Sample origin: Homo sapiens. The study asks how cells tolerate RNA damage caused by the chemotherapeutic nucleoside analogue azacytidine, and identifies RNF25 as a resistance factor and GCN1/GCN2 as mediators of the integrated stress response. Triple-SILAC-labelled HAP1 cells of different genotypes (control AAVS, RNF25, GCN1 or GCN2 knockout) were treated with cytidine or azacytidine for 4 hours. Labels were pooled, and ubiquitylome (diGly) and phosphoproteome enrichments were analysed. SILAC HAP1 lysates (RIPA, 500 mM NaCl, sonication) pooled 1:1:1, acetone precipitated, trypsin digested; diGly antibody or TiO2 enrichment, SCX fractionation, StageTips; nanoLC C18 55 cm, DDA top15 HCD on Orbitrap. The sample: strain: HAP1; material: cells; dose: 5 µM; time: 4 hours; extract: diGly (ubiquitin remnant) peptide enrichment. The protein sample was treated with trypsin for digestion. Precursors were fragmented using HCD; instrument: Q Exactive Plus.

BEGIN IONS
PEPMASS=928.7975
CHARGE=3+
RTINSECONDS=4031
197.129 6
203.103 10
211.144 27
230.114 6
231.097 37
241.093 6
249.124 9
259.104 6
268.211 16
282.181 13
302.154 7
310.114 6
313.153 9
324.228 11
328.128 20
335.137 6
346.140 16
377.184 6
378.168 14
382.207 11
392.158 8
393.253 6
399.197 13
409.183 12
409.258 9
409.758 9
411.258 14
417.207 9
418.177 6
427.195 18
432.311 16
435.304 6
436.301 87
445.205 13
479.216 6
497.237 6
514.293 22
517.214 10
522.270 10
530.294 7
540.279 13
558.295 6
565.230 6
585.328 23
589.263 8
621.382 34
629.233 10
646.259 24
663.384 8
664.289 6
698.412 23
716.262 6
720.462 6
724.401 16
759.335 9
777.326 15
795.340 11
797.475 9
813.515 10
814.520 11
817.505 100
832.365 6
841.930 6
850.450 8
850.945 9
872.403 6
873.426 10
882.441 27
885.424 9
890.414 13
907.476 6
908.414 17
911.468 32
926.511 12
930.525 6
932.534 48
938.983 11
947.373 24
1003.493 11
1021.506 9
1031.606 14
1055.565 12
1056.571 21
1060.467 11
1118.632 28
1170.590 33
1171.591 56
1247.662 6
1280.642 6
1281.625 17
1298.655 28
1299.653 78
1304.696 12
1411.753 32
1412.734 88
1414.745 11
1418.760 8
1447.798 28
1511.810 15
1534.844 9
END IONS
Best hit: TEFTQGMILPTM(ox)NGESVDPVGQPALK(+8)
Chance of being right: 99%
Modified residues: oxidation on M12 and a heavy SILAC label on K26
Mass error: +3.8 ppm
Protein match: Activator of 90 kDa heat shock protein ATPase homolog 1 (AHSA1, O95433)
Observed mass: 2783.371 Da
Peak identities: 268.211: y2, 436.301: y4, 621.382: y6, 720.462: y7, 817.505: y8, 409.258: y8(2+), 932.534: y9, 1031.606: y10, 1118.632: y11, 1247.662: y12, 1304.696: y13, 1418.760: y14, 882.441: y17(2+), 938.983: y18(2+), 231.097: b2, 378.168: b3, 479.216: b4, 664.289: b6, 795.340: b7, 908.414: b8, 1021.506: b9, 873.426: y17-H2O(2+), 589.263: b5-H2O, 777.326: b7-H2O, 890.414: b8-H2O, 1003.493: b9-H2O, 203.103: a2, 282.181: int(PAL), 302.154: int(GMI), 324.228: int(ILP), 377.184: int(FTQ), 382.207: int(PVGQ), 418.177: int(TQGM), 409.758: y8(2+) iso1